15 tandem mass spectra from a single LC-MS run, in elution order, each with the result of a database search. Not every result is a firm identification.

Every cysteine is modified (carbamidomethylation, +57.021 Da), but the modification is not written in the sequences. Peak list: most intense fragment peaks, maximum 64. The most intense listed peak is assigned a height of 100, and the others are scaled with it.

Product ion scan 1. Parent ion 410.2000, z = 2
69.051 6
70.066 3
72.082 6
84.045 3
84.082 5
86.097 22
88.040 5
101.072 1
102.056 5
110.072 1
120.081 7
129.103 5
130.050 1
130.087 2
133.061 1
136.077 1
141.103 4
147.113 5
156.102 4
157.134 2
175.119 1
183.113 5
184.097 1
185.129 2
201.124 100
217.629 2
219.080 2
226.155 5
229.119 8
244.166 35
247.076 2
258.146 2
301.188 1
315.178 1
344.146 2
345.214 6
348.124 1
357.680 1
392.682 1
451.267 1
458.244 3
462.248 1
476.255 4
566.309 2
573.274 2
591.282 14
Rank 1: DIDMTPK
Certainty: confident, 99%
Other contenders: none found
Share of listed intensity explained: 78% | Backbone bonds with an ion: 5 of 6
Peak annotations: 70.066: immonium P | 84.082: immonium K-17 | 86.097: immonium L/I | 88.040: a1 | 129.103: y1-18 | 130.087: y1-17 | 147.113: y1 | 201.124: a2 | 219.080: internal-DM-28 | 226.155: y2-18 | 229.119: b2 | 244.166: y2 | 247.076: internal-DM | 344.146: b3 | 345.214: y3 | 348.124: internal-DMT | 458.244: y4-18 | 476.255: y4 | 573.274: y5-18 | 591.282: y5

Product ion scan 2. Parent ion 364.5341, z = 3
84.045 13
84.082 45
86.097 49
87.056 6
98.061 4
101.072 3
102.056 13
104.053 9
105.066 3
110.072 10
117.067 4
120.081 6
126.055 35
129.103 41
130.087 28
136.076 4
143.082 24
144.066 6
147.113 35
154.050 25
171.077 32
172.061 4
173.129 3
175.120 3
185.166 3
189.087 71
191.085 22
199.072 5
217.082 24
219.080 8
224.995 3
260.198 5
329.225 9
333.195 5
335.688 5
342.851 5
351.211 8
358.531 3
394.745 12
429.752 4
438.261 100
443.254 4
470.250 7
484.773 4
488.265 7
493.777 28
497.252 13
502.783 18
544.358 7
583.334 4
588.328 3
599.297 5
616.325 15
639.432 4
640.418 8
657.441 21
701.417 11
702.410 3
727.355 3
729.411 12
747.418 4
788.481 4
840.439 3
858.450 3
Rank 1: SESMLRQLK
Certainty: confident, 99%
Other contenders: none found
Share of listed intensity explained: 67% | Backbone bonds with an ion: 7 of 8 | Protein match: Sepiapterin reductase (Spr, Q64105) | Residues: 44-52
Peak annotations: 84.045: immonium E-18 | 84.082: immonium K-17 | 86.097: immonium L/I | 101.072: immonium Q | 102.056: immonium E | 104.053: immonium M | 129.103: y1-18 | 130.087: y1-17 | 147.113: y1 | 189.087: a2 | 191.085: internal-SM-28 | 199.072: b2-18 | 217.082: b2 | 219.080: internal-SM | 260.198: y2 | 329.225: y5(2+) | 358.531: precursor-18(3+) | 394.745: y6(2+) | 429.752: y7-17(2+) | 438.261: y7(2+) | 488.265: internal-SMLR | 493.777: y8-18(2+) | 502.783: y8(2+) | 544.358: y4 | 640.418: y5-17 | 657.441: y5 | 788.481: y6

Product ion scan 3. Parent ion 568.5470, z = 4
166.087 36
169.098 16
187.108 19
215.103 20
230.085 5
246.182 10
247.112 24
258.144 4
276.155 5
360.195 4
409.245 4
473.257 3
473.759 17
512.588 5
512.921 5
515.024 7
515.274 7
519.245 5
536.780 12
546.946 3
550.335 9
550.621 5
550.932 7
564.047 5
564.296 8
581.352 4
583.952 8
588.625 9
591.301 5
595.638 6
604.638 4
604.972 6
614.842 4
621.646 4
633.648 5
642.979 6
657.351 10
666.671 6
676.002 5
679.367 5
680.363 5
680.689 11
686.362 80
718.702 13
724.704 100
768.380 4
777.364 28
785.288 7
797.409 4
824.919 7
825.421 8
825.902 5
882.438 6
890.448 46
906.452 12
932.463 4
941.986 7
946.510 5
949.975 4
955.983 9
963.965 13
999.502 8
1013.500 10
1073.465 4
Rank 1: VDSGYRVHEELRNHGLYVK
Certainty: fairly confident, 90%
Other contenders: none found
Share of listed intensity explained: 42% | Backbone bonds with an ion: 8 of 18 | Protein match: Neutral alpha-glucosidase AB (Ganab, Q8BHN3) | Residues: 473-491
Peak annotations: 187.108: a2 | 215.103: b2 | 246.182: y2 | 409.245: y3 | 515.024: y17(4+) | 515.274: y17(4+) 13C | 564.047: precursor-18(4+) | 564.296: precursor-17(4+) | 583.952: b15(3+) | 614.842: y10(2+) | 621.646: b16(3+) | 657.351: y16(3+) | 676.002: b17(3+) | 679.367: y11(2+) | 686.362: y17(3+) | 724.704: y18(3+) | 1013.500: b17(2+)
Further peaks fit a co-eluting peptide: VM(+15.99)IGESIDEK [z=2] - 247.112: b2 | 276.155: y2 | 360.195: b3 | 591.301: y5 | 777.364: y7 | 890.448: y8

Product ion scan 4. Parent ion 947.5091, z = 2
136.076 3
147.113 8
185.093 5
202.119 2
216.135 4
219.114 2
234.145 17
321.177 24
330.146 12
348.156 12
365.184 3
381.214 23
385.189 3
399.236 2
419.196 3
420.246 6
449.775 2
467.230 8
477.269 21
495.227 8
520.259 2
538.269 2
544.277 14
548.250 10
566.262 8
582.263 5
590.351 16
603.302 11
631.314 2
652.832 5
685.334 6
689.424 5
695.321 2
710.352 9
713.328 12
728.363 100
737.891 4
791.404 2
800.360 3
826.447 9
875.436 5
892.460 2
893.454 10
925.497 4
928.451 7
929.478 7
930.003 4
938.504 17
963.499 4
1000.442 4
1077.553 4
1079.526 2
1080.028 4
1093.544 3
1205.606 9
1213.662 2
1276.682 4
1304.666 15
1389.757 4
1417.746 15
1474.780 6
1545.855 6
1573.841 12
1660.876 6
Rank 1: IERSGFTTANQVLGVSSK
Certainty: confident, 99%
Other contenders: none found
Share of listed intensity explained: 43% | Backbone bonds with an ion: 13 of 17 | Protein match: Microsomal triglyceride transfer protein large subunit (Mttp, O08601) | Residues: 196-213
Peak annotations: 147.113: y1 | 216.135: y2-18 | 234.145: y2 | 321.177: y3 | 399.236: b3 | 420.246: y4 | 477.269: y5 | 590.351: y6 | 603.302: b11(2+) | 652.832: b12(2+) | 689.424: y7 | 737.891: b14(2+) | 791.404: b7 | 826.447: y16(2+) | 875.436: b8-17 | 892.460: b8 | 938.504: precursor-18(2+) | 963.499: b9 | 1077.553: b10 | 1205.606: b11 | 1304.666: b12 | 1389.757: a13 | 1417.746: b13 | 1474.780: b14 | 1545.855: a15 | 1573.841: b15 | 1660.876: b16

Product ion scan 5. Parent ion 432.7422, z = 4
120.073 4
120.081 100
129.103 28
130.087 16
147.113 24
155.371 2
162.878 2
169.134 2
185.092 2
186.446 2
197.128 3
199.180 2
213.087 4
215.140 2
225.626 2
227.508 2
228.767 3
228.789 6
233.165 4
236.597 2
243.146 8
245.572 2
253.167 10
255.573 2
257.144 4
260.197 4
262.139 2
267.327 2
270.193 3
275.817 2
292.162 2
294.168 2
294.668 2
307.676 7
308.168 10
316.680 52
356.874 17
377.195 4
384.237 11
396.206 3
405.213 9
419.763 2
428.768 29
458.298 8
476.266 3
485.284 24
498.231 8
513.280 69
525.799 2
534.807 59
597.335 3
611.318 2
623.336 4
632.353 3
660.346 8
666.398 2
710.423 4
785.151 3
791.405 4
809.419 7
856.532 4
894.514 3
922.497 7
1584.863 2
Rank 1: LRNEFPDERIPTLK
Certainty: confident, 99%
Other contenders: none found
Share of listed intensity explained: 71% | Backbone bonds with an ion: 8 of 13 | Protein match: Glycerophosphodiester phosphodiesterase 1 (Gde1, Q9JL56) | Residues: 145-158
Peak annotations: 120.081: immonium F | 129.103: y1-18 | 130.087: y1-17 | 147.113: y1 | 185.092: internal-PD-28 | 197.128: internal-TL-18 | 213.087: internal-PD | 215.140: internal-TL | 253.167: b2-17 | 257.144: b4(2+) | 260.197: y2 | 270.193: b2 | 356.874: y9(3+) | 384.237: b3 | 419.763: y7-18(2+) | 428.768: y7(2+) | 458.298: y4 | 485.284: a4 | 498.231: internal-PDER | 513.280: b4 | 525.799: y9-18(2+) | 534.807: y9(2+) | 611.318: internal-PDERI | 632.353: a5 | 660.346: b5 | 856.532: y7

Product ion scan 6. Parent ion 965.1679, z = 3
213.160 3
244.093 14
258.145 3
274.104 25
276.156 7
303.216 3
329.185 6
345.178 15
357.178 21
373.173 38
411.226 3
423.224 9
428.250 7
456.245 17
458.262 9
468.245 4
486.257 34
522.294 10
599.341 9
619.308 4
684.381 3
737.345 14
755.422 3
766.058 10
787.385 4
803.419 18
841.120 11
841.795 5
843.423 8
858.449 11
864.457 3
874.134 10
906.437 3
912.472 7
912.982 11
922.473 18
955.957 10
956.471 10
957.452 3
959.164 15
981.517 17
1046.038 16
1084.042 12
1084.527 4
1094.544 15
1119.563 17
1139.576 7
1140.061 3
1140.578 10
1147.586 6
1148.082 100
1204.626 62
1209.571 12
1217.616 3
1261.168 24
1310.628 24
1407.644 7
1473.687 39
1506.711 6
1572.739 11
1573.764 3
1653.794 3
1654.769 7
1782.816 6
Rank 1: SADVIIGFEHGTAVERGTHEELLERK
Certainty: fairly confident, 90%
Other contenders: none found
Share of listed intensity explained: 52% | Backbone bonds with an ion: 11 of 25 | Protein match: Bile salt export pump (Abcb11, Q9QY30) | Residues: 622-647
Peak annotations: 213.160: internal-VI | 274.104: b3 | 303.216: y2 | 329.185: internal-GTAV | 345.178: a4 | 373.173: b4 | 458.262: a5 | 468.245: b5-18 | 486.257: b5 | 599.341: b6 | 684.381: y11(2+) | 874.134: y23(3+) | 912.472: y24(3+) | 912.982: y16(2+) | 959.164: precursor-18(3+) | 981.517: y17(2+) | 1046.038: y18(2+) | 1119.563: y19(2+) | 1139.576: y20-17(2+) | 1148.082: y20(2+) | 1204.626: y21(2+) | 1261.168: y22(2+)

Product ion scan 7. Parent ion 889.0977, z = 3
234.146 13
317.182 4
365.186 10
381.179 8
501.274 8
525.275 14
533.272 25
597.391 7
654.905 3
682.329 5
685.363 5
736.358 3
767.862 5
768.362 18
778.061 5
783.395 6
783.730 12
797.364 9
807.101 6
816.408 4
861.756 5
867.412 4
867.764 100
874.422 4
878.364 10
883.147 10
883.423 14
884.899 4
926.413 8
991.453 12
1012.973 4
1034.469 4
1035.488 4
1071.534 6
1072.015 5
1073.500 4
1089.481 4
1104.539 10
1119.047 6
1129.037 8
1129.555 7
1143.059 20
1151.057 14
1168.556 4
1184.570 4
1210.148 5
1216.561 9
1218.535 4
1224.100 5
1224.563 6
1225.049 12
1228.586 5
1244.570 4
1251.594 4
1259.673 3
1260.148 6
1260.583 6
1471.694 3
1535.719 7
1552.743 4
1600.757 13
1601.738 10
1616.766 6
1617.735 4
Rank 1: AM(+15.99)DNMTVRVPEAVADVRQSVDMSK
Certainty: leaning, 75%
Other contenders: AMDNM(+15.99)TVRVPEAVADVRQSVDMSK - doubtful, 10%
Protein match: Adrenodoxin, mitochondrial (Fdx1, P46656) | Residues: 163-186
Peak annotations (best match): 234.146: y2 | 365.186: y3 | 525.275: y9(2+) | 778.061: y21(3+) | 816.408: y15(2+) | 867.764: precursor-64(3+) | 883.423: precursor-17(3+) | 1034.469: b9 | 1035.488: b19-17(2+) | 1151.057: b21(2+) | 1216.561: b22(2+) | 1224.100: y22(2+) | 1251.594: b23-17(2+) | 1260.583: b11 | 1552.743: b15-64 | 1616.766: b15

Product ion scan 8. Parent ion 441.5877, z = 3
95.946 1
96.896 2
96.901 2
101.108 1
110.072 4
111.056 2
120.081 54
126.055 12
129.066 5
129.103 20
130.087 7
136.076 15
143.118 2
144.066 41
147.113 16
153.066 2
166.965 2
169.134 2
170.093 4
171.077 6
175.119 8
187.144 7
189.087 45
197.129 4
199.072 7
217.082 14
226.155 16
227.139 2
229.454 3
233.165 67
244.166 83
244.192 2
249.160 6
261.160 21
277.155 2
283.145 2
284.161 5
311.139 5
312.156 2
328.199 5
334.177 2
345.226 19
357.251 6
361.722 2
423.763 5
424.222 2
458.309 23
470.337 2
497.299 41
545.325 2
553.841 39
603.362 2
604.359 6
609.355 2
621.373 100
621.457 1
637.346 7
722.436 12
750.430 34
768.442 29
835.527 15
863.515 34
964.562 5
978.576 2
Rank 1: DTLFRGYLLPK
Certainty: tentative, 50%
Other contenders: DTLFRGYLIPK - tentative, 50%
Peak annotations (best match): 101.108: immonium K | 120.081: immonium F | 129.103: y1-18 | 130.087: y1-17 | 136.076: immonium Y | 147.113: y1 | 189.087: a2 | 199.072: b2-18 | 217.082: b2 | 226.155: y2-18 | 227.139: y2-17 | 244.166: y2 | 312.156: b3-18 | 334.177: internal-GYL | 357.251: y3 | 423.763: y7(2+) | 470.337: y4 | 497.299: y8(2+) | 545.325: y9-17(2+) | 553.841: y9(2+) | 604.359: y10(2+)

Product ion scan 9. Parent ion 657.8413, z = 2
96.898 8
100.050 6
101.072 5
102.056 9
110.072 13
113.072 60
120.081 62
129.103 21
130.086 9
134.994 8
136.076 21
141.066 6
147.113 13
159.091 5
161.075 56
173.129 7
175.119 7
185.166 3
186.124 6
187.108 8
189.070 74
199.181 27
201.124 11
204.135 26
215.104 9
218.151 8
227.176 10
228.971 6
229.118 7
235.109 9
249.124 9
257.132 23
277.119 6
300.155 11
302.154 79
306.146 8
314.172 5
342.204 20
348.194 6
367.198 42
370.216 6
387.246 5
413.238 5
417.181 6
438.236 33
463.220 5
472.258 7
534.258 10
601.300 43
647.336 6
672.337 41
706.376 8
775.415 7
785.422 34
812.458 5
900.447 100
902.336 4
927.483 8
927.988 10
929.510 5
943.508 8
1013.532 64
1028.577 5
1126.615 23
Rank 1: GMLLDLAYAYGK
Certainty: confident, 99%
Other contenders: none found
Share of listed intensity explained: 69% | Backbone bonds with an ion: 10 of 11 | Protein match: FAST kinase domain-containing protein 4 (Tbrg4, Q91YM4) | Residues: 291-302
Peak annotations: 129.103: y1-18 | 130.086: y1-17 | 136.076: immonium Y | 147.113: y1 | 161.075: a2 | 186.124: y2-18 | 187.108: y2-17 | 189.070: b2 | 199.181: internal-LL-28 | 201.124: internal-LD-28 | 204.135: y2 | 227.176: internal-LL | 229.118: internal-LD | 235.109: internal-AY | 300.155: internal-DLA | 302.154: b3 | 306.146: internal-AYA | 342.204: internal-LLD | 348.194: internal-LAY | 367.198: y3 | 413.238: internal-LDLA | 438.236: y4 | 463.220: internal-DLAY | 601.300: y5 | 672.337: y6 | 785.422: y7 | 900.447: y8 | 1013.532: y9 | 1126.615: y10

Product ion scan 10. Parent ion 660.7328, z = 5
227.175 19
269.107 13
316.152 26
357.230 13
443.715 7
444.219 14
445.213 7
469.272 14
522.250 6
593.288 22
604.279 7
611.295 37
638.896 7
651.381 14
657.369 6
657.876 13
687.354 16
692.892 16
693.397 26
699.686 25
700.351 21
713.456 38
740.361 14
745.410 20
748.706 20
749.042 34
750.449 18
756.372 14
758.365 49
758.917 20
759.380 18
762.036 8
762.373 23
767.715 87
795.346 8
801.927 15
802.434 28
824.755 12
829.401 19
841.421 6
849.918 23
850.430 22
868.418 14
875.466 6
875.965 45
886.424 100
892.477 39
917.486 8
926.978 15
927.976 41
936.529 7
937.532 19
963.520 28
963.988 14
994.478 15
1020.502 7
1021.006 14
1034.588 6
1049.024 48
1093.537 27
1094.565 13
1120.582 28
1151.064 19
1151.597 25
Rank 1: MHLASAFAGIGFGNAGVHLCHGMSYPISGLVK
Certainty: fairly confident, 90%
Other contenders: none found
Share of listed intensity explained: 50% | Backbone bonds with an ion: 13 of 31 | Protein match: Hydroxyacid-oxoacid transhydrogenase, mitochondrial (Adhfe1, Q8R0N6) | Residues: 308-339
Peak annotations: 269.107: b2 | 357.230: y7(2+) | 443.715: b9(2+) | 522.250: b5-18 | 593.288: b6-18 | 611.295: b6 | 699.686: y20(3+) | 713.456: y7 | 740.361: b7-18 | 748.706: y21(3+) | 749.042: y21(3+) 13C | 758.365: b7 | 767.715: y22(3+) | 829.401: b8 | 841.421: y15-17(2+) | 849.918: y15(2+) | 868.418: b9-18 | 886.424: b9 | 927.976: y17(2+) | 1020.502: y19(2+) | 1021.006: y19(2+) 13C | 1049.024: y20(2+) | 1151.064: y22(2+) | 1151.597: y11

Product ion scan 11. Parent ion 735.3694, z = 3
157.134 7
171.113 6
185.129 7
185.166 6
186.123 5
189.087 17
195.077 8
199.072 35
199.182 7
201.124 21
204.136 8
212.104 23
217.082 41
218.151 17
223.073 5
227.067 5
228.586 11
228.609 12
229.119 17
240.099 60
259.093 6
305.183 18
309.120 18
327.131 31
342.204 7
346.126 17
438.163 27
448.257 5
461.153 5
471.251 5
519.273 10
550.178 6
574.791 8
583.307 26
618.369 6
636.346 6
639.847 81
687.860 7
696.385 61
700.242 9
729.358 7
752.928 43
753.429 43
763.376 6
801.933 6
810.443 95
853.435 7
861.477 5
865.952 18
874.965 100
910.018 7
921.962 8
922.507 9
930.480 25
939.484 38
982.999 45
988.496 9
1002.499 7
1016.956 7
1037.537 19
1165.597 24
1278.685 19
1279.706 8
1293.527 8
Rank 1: (-17.03)-QQSEEDLLLQDFSRNLSAK
Certainty: confident, 99%
Other contenders: none found
Share of listed intensity explained: 85% | Backbone bonds with an ion: 12 of 18 | Protein match: Translocon-associated protein subunit gamma (Ssr3, Q9DCF9) | Residues: 9-27
Peak annotations: 189.087: internal-SE-28 | 199.072: internal-SE-18 | 201.124: y2-17 | 212.104: a2 | 217.082: internal-SE | 218.151: y2 | 223.073: b2-17 | 229.119: internal-DL | 240.099: b2 | 259.093: internal-EE | 305.183: y3 | 309.120: b3-18 | 327.131: b3 | 342.204: internal-DLL | 346.126: internal-SEE | 438.163: b4-18 | 461.153: internal-SEED | 519.273: y9(2+) | 574.791: y10-17(2+) | 583.307: y10(2+) | 639.847: y11(2+) | 696.385: y12(2+) | 700.242: b6 | 729.358: precursor-18(3+) | 752.928: y13(2+) | 753.429: y13(2+) 13C | 801.933: y14-17(2+) | 810.443: y14(2+) | 865.952: y15-18(2+) | 874.965: y15(2+) | 922.507: y8 | 930.480: y16-18(2+) | 939.484: y16(2+) | 982.999: y17(2+) | 1037.537: y9 | 1165.597: y10 | 1278.685: y11

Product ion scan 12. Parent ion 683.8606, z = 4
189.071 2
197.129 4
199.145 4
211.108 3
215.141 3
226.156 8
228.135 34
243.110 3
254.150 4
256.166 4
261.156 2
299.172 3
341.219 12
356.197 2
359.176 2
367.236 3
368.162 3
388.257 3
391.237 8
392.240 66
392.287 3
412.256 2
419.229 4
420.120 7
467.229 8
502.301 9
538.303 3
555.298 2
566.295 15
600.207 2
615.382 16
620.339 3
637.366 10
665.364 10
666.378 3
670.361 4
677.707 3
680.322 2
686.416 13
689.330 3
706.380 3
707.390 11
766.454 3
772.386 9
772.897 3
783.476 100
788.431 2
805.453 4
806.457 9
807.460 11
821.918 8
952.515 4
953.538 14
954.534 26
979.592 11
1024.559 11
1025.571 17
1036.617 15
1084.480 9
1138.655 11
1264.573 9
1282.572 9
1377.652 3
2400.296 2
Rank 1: VVGYFVSGCDPTIMGIGPVPAINGALK
Certainty: confident, 99%
Other contenders: none found
Share of listed intensity explained: 65% | Backbone bonds with an ion: 14 of 26 | Protein match: 3-ketoacyl-CoA thiolase, mitochondrial (Acaa2, Q8BWT1) | Residues: 279-305
Peak annotations: 189.071: internal-MG | 197.129: internal-PV | 199.145: b2 | 215.141: internal-TI | 228.135: internal-IN | 243.110: internal-NGA | 254.150: internal-GPV | 256.166: b3 | 299.172: internal-AIN | 359.176: internal-MGIG | 367.236: internal-IGPV | 368.162: internal-GYF | 388.257: y4 | 391.237: a4 | 392.240: y8(2+) | 419.229: b4 | 420.120: internal-SGCD | 467.229: internal-VGYF | 502.301: y5 | 538.303: a5 | 566.295: b5 | 615.382: y6 | 665.364: b6 | 686.416: y7 | 766.454: y8-17 | 783.476: y8 | 979.592: y10 | 1036.617: y11 | 1084.480: b10 | 1264.573: b12-18 | 1282.572: b12 | 1377.652: b13-18

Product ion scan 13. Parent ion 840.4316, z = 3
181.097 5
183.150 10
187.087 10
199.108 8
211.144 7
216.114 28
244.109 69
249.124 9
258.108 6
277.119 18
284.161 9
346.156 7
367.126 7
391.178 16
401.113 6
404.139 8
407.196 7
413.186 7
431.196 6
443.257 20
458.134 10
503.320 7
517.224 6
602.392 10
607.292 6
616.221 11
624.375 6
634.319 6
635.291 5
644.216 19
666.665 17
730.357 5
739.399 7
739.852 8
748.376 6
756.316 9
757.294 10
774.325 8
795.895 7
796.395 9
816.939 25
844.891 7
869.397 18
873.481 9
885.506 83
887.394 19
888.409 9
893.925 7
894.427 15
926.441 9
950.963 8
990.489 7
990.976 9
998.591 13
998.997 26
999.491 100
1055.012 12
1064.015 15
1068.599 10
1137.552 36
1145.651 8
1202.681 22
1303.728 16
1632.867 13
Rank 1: QECGWLLPTMTGFLPADVKLDK
Certainty: fairly confident, 90%
Other contenders: none found
Share of listed intensity explained: 37% | Backbone bonds with an ion: 10 of 21 | Protein match: Carboxylesterase 1F (Ces1f, Q91WU0) | Residues: 352-373
Peak annotations: 258.108: b2 | 401.113: b3-17 | 404.139: internal-CGW | 431.196: internal-PTMT | 443.257: y8(2+) | 458.134: b4-17 | 503.320: y4 | 517.224: internal-CGWL | 602.392: y5 | 624.375: internal-PADVKL | 635.291: internal-PTMTGF | 644.216: b5-17 | 756.316: b6-18 | 757.294: b6-17 | 774.325: b6 | 816.939: y15(2+) | 869.397: b7-18 | 873.481: y16(2+) | 885.506: y8 | 998.591: y9 | 1145.651: y10 | 1202.681: y11 | 1303.728: y12 | 1632.867: y15

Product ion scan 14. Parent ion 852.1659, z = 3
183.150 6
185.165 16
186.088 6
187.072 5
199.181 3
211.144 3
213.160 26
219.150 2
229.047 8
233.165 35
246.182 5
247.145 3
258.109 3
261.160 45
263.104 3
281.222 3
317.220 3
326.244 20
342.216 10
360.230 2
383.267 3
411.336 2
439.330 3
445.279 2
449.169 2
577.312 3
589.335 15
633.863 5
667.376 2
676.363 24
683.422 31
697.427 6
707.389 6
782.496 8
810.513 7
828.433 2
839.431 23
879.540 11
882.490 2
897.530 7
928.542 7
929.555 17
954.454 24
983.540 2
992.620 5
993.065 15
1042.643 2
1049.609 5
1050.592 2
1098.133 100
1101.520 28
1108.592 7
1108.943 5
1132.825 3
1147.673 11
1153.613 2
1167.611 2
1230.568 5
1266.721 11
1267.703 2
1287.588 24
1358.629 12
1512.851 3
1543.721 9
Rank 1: FLVPIESIERASGLLFVPNILAR
Certainty: fairly confident, 90%
Other contenders: none found
Share of listed intensity explained: 45% | Backbone bonds with an ion: 9 of 22 | Protein match: Endonuclease G, mitochondrial (Endog, O08600) | Residues: 260-282
Peak annotations: 183.150: internal-PI-28 | 211.144: internal-PI | 219.150: internal-FV-28 | 233.165: a2 | 247.145: internal-FV | 261.160: b2 | 342.216: y6(2+) | 360.230: b3 | 683.422: y6 | 782.496: y7 | 928.542: y17(2+) | 929.555: y8 | 993.065: y18(2+) | 1042.643: y9 | 1049.609: y19(2+) | 1098.133: y20(2+) | 1147.673: y21(2+) | 1512.851: b14
Further peaks fit a co-eluting peptide: VLILGSGGLSIGQAGEFDYSGSQAVK [z=3] - 213.160: b2 | 246.182: y2 | 317.220: y3 | 326.244: b3 | 439.330: b4 | 445.279: y4 | 589.335: y6 | 676.363: y7 | 697.427: b8 | 810.513: b9 | 839.431: y8 | 954.454: y9 | 1101.520: y10 | 1230.568: y11 | 1287.588: y12 | 1358.629: y13

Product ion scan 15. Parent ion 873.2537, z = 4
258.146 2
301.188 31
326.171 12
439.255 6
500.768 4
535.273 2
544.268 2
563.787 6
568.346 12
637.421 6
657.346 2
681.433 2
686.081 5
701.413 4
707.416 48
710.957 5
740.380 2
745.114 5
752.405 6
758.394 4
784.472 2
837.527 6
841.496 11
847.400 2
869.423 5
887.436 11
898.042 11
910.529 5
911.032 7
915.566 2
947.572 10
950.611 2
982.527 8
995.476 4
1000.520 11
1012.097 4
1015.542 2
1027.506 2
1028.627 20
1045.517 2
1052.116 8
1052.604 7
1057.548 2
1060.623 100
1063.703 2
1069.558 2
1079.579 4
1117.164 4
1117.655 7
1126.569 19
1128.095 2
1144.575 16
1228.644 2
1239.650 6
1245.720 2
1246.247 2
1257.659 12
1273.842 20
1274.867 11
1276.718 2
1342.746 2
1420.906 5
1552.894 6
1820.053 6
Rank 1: VLEDSLTEISGLIPEVLNM(+15.99)FPILLRIPGLPGK
Certainty: fairly confident, 90%
Other contenders: none found
Share of listed intensity explained: 79% | Backbone bonds with an ion: 21 of 31 | Protein match: Cytochrome P450 2D10 (Cyp2d10, P24456) | Residues: 211-242
Peak annotations: 258.146: internal-ISG | 301.188: y3 | 326.171: internal-PEV | 439.255: internal-IPEV | 544.268: b5 | 568.346: y6 | 637.421: y12(2+) | 657.346: b6 | 681.433: y7 | 707.416: y19(3+) | 710.957: y13(2+) | 740.380: b7-18 | 745.114: y20(3+) | 758.394: b7 | 784.472: y14(2+) | 837.527: y8 | 841.496: y15(2+) | 869.423: b8-18 | 887.436: b8 | 898.042: y16(2+) | 947.572: y17(2+) | 950.611: y9 | 1000.520: b9 | 1012.097: y18(2+) | 1028.627: y19-64(2+) | 1052.116: y19-17(2+) | 1060.623: y19(2+) | 1063.703: y10 | 1117.164: y20(2+) | 1126.569: b11-18 | 1144.575: b11 | 1239.650: b12-18 | 1245.720: y23(2+) | 1257.659: b12 | 1273.842: y12 | 1420.906: y13

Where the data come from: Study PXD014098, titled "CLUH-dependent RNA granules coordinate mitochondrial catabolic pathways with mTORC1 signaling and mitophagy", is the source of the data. The material is from Mus musculus. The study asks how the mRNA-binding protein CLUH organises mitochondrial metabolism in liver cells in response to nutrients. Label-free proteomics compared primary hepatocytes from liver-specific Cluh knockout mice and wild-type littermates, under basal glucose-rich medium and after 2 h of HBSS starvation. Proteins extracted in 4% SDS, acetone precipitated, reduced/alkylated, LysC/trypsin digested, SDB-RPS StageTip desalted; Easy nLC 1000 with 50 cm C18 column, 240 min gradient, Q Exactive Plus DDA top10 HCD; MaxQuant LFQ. Cleaved with trypsin. Fragmentation: HCD.